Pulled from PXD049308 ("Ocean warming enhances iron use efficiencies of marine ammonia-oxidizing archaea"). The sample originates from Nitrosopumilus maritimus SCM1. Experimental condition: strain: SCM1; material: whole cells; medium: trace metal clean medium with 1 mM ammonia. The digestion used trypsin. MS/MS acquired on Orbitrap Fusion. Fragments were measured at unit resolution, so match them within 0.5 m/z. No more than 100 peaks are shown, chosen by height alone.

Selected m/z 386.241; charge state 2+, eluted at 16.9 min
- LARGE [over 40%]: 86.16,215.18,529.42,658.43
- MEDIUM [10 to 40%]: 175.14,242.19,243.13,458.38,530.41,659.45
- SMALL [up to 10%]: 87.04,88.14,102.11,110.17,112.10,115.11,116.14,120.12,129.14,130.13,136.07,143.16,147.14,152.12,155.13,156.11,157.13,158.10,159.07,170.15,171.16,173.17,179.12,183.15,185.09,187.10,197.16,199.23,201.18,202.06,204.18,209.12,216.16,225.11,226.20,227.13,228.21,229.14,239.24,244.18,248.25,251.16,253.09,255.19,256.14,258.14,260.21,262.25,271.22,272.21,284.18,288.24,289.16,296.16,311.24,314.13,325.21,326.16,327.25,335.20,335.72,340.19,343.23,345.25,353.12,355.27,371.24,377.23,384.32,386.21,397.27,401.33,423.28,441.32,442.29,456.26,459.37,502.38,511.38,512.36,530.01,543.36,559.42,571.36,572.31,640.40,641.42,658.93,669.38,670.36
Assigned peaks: 175.14 (y1 +R), 288.24 (y2 +L), 401.33 (y3 +L), 458.38 (y4 +G), 529.42 (y5 +A), 658.43 (y6 +E), 243.13 (b2 +LE), 158.10 (y1-NH3), 271.22 (y2-NH3), 441.32 (y4-NH3), 512.36 (y5-NH3), 640.40 (y6-H2O), 215.18 (a2), 442.29 (y4-NH3 M+1), 459.37 (y4 M+1)
Best candidate: LEAGLLR
Confidence: confident, 99%
PTMs: none | Molecular formula: C34H62N10O10 | Calculated mass: 770.4650 Da | Matched intensity: 51% | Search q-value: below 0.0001 | Protein match: Radical SAM domain protein (Nmar_1388, A9A3M2) | Protein's organism: Nitrosopumilus maritimus | Neutral mass: 770.467 Da | Order taken from the database: none